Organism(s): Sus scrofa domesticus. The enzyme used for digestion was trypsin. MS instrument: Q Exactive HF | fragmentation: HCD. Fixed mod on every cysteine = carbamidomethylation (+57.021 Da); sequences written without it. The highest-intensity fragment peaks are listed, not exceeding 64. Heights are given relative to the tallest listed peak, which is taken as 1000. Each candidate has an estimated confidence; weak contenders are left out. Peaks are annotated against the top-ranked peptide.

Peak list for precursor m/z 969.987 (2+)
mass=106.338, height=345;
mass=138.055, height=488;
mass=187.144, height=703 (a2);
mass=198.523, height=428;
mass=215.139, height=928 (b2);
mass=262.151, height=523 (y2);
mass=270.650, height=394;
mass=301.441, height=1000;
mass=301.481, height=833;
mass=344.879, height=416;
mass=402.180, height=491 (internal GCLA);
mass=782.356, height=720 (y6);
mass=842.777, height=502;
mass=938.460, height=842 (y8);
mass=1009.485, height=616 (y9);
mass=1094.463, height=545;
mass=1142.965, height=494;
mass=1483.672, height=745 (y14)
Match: TLLQGSGCLAGVYLEDSR
Estimated confidence: 90%
Monoisotopic mass: 1937.9517 Da; Bond coverage: 6 of 17; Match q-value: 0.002; Precursor neutral mass: 1937.959 Da; Order taken from the database: T1-L2, L3-Q4, G5-L9, G11-V12, Y13-D16, S17-R18